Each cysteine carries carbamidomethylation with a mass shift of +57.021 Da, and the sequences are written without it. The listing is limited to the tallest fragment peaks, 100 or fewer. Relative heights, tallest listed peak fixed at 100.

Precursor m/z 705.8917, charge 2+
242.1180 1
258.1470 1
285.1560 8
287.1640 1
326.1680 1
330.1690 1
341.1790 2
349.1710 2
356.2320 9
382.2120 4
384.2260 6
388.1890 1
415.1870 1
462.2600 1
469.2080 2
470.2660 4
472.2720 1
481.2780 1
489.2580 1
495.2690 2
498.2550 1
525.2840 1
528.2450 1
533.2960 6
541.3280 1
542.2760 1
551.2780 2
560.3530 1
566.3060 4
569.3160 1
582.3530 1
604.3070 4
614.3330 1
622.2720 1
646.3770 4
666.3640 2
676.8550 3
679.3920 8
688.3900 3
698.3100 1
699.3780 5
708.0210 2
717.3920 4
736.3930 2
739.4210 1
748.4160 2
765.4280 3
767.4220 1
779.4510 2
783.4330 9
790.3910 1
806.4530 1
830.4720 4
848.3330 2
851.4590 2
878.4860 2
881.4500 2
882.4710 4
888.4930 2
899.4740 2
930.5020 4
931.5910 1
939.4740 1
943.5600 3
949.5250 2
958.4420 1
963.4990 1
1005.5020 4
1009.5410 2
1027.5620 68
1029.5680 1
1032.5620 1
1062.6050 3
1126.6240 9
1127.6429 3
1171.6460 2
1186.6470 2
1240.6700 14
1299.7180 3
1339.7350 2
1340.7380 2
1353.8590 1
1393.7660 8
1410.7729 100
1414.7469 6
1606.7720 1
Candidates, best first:
* AVNVPFHLALSDK 99%
Elemental formula: C65H103N17O18 | Theoretical neutral mass: 1409.7667 Da | Matched intensity: 69% | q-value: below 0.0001 | Protein: Rab3 GTPase-activating protein non-catalytic subunit (Rab3gap2, Q8BMG7) | Residues: 532-544 | Species: Mus musculus | Order not fixed by the main ion series: S11-K13
Fragment assignments: 349.1710 = y3 +SDK | 462.2600 = y4 +L | 533.2960 = y5 +A | 646.3770 = y6 +L | 783.4330 = y7 +H | 930.5020 = y8 +F | 1027.5620 = y9 +P | 1126.6240 = y10 +V | 1240.6700 = y11 +N | 1339.7350 = y12 +V | 285.1560 = b3 +AVN | 384.2260 = b4 +V | 481.2780 = b5 +P | 878.4860 = b8 +FHL | 949.5250 = b9 +A | 1062.6050 = b10 +L | 765.4280 = y7-H2O | 1009.5410 = y9-H2O | 356.2320 = a4 | 1410.7729 = prec | 495.2690 = int PFHL | 566.3060 = int PFHLA | 679.3920 = int PFHLAL | 1340.7380 = y12 13C

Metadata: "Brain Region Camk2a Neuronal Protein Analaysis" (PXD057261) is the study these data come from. The sample derives from Mus musculus. Camk2a+ excitatory neurons in mice were labelled in vivo with a cell-type-specific BONCAT tool (mutant PheRS expressed under Camk2a-Cre), brain regions were dissected, and labelled nascent proteins were enriched and analysed by LC-MS. These runs compare cortex from a BONCAT transgenic mouse with a wild-type background control to identify labelled neuronal proteins. Sample conditions: extract: BONCAT-labelled protein enrichment (DBCO beads). Protease for the digest: trypsin. Source instrument: timsTOF Pro.